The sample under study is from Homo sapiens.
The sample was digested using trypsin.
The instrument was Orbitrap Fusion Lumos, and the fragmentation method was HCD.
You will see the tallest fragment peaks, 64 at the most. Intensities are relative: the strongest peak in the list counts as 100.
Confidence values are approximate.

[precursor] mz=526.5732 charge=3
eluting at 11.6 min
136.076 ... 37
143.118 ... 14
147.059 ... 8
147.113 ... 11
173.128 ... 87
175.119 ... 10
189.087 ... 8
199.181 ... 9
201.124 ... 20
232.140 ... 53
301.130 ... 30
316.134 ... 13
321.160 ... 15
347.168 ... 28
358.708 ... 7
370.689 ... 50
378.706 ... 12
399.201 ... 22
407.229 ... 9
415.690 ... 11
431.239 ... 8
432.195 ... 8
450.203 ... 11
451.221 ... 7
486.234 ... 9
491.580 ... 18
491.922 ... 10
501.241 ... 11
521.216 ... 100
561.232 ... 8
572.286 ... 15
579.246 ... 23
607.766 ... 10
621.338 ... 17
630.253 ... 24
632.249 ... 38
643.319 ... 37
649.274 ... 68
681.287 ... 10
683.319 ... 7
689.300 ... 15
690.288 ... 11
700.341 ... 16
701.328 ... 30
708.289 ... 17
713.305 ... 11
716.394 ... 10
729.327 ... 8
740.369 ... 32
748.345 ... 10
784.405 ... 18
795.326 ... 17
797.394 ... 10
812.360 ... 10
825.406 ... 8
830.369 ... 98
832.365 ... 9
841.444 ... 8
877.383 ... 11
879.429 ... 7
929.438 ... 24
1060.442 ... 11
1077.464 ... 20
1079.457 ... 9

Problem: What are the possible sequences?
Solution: TVYHAEEVQC[+71.0371]DGR
Conf.: fairly confident

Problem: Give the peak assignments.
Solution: y1 = 175.119; y2 = 232.140; y3 = 347.168; y4 = 521.216; y5 = 649.274; y6 = 748.345; y7 = 877.383; y9 = 1077.464; y10++ = 607.766; y11++ = 689.300; b2 = 201.124; b4 = 501.241; b5 = 572.286; b6 = 701.328; b7 = 830.369; b7++ = 415.690; b8 = 929.438; y5-NH3 = 632.249; y5-H2O++ = 316.134; y9-NH3 = 1060.442; b6-H2O = 683.319; b7-H2O = 812.360; a2 = 173.128; int(YH) = 301.130; immonium Y = 136.076

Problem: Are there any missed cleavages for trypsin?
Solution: No missed cleavages.

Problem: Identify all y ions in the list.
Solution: y1, y2, y3, y4, y5, y6, y7, y9, y10 and y11.

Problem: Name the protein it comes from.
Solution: Cysteine and glycine-rich protein 2 (CSRP2, Q16527), residues 16 to 28.